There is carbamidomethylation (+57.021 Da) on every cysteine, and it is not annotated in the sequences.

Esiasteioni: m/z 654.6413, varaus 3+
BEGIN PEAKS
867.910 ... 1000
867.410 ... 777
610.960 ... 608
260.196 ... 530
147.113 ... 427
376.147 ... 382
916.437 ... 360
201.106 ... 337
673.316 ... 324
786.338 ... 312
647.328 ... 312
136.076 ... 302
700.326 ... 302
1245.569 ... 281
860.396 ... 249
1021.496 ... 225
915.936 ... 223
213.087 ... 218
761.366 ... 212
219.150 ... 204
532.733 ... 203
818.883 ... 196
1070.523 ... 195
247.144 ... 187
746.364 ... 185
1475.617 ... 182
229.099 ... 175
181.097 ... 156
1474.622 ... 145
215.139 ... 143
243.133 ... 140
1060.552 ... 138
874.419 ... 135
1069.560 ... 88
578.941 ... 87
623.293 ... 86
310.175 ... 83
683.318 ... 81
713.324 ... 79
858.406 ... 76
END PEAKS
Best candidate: MPPDYISHFQEQNDLK
Reliability: 0.99
Mods: none
Mass error: +1.6 ppm
Explained intensity: 72%
Protein's organism: Homo sapiens
Measured neutral mass: 1960.902 Da
Order not shown by the fragments: Y5-I6, S7-H8, E11-D14
Fragment ions: 147.11: y1, 260.20: y2, 746.36: y6, 874.42: y7, 1021.50: y8, 1245.57: y10, 623.29: y10(2+), 761.37: y12(2+), 818.88: y13(2+), 867.41: y14(2+), 915.94: y15(2+), 610.96: y15(3+), 229.10: b2, 858.41: y14-H2O(2+), 786.34: b7-H2O, 201.11: a2, 213.09: internal PD, 376.15: internal PDY, 673.32: internal PPDYIS, 713.32: internal PDYISH, 136.08: immonium Y, 867.91: y14(2+)+i, 916.44: y15(2+)+i

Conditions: The analysed material came from Homo sapiens. Conditions of this sample: material: peripheral blood mononuclear cell nuclear extract; treatment: none (nuclear proteome); extract: nuclear extract, FASP digest; method: label-free, SAX fractionation; fraction: SAX pH 6. Digestion of the proteins employed trypsin. Peptides were fragmented with HCD.